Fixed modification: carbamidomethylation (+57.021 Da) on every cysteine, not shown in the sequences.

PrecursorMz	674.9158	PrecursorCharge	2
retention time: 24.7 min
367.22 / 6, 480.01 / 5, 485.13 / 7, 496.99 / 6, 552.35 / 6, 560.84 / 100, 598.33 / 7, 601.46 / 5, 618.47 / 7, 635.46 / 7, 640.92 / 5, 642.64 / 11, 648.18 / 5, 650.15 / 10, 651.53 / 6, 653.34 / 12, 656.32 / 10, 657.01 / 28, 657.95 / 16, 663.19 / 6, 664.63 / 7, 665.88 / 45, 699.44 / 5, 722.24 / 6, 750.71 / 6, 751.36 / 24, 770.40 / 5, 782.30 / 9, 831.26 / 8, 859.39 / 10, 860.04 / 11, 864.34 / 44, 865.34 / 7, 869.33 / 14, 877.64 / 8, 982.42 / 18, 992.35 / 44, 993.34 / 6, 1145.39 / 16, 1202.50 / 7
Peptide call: LDKKLTAVIYGK - 0.99
Modifications: none
Formula: C63H109N15O17
Monoisotopic mass: 1347.8126 Da
Share of listed intensity explained: 64%
Bonds covered: 10 of 11
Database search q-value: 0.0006
Protein's organism: Trichococcus patagoniensis
Measured neutral mass: 1347.817 Da
Order taken from the database: L1-D2
Peak labels: 480.01 y4+; 485.13 b4+; 560.84 y10++; 598.33 b5+; 650.15 y6+; 665.88 precursor-H2O++; 699.44 b6+; 751.36 y7+; 770.40 b7+; 864.34 y8+; 865.34 y8+ isotope; 869.33 b8+; 982.42 b9+; 992.35 y9+; 993.34 y9+ isotope; 1145.39 b10+; 1202.50 b11+

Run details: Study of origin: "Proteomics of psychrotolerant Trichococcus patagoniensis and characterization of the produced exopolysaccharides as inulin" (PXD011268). The sample is from Trichococcus patagoniensis. The sample: strain: DSM 18806T; material: cells; treatment: growth at 0 °C; extract: French press lysate, in-gel tryptic digest; fraction: gel slice d. The proteins had been digested by trypsin. Measured on LTQ Orbitrap (CID). Expect fragment mass errors of up to 0.5 m/z.